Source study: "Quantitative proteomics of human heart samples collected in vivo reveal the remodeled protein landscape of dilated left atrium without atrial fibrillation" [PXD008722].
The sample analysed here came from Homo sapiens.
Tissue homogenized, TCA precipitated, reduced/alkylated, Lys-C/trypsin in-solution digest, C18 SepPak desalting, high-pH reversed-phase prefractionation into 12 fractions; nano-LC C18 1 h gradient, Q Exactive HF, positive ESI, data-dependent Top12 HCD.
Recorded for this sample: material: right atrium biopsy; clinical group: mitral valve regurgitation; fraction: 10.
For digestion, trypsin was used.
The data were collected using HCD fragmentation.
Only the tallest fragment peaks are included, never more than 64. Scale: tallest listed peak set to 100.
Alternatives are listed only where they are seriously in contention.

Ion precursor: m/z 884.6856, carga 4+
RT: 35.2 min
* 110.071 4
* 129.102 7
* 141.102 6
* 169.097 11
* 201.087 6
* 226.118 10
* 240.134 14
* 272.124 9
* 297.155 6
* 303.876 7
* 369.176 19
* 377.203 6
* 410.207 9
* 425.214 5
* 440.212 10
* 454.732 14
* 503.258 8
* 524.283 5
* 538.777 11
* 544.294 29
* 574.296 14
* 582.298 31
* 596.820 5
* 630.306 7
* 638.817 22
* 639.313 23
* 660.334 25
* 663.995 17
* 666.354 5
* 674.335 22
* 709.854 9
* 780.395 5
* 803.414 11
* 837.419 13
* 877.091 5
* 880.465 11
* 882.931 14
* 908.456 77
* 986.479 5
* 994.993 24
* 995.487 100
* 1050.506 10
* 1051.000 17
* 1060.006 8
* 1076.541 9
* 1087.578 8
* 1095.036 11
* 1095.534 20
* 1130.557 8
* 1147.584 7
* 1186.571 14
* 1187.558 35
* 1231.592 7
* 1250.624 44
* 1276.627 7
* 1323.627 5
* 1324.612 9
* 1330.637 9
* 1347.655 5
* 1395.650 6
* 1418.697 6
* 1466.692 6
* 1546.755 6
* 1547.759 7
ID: ARPAADPTGAPAAEAAQPQAQVAAHPEQ(+0.98)TAPWTEK - 90%
Chemical formula: C153H235N45O52; Calculated monoisotopic mass: 3534.7128 Da; Explained intensity: 81%; Bond coverage: 18 of 34; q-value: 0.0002; Organism: Homo sapiens; Measured neutral mass: 3534.713 Da; Order taken from the database: A1-D6, P7-T8, P18-Q19, A20-V22, P26-A30, P31-W32, T33-K35
Matched peaks: 995.487: y18^2, 908.456: b10, 1187.558: y10, 582.298: b6, 660.334: y5, 639.313: b14^2 13C, 674.335: b15^2, 638.817: b14^2, 1095.534: y20^2 13C, 369.176: internal PAAE, 663.995: y18^3, 1051.000: y19-NH3^2, 240.134: internal PAA, 574.296: b13^2, 882.931: y16^2, 454.732: b10^2, 837.419: b9, 538.777: b12^2, 1095.036: y20^2, 169.097: internal PA, 880.465: a10, 440.212: internal PAAEA, 226.118: internal QP, 1050.506: y19-H2O^2, 1330.637: b15-NH3, 1324.612: y11, 272.124: internal AAE, 1076.541: b12, 709.854: b16^2, 410.207: b9-H2O^2, 503.258: b11^2, 1130.557: y21^2, 1147.584: b13, 1547.759: y14-H2O, 630.306: b14-NH3^2, 1276.627: b14, 129.102: y1-H2O, 201.087: internal AE, 1418.697: b16, 377.203: y3, 1546.755: b17, 141.102: internal PA-CO, 297.155: internal AQP, 1395.650: y12, 1466.692: y13, 425.214: internal AQPQ, 780.395: b8, 524.283: internal PQAQV, 986.479: y18-H2O^2, 1347.655: b15, 110.071: imm. H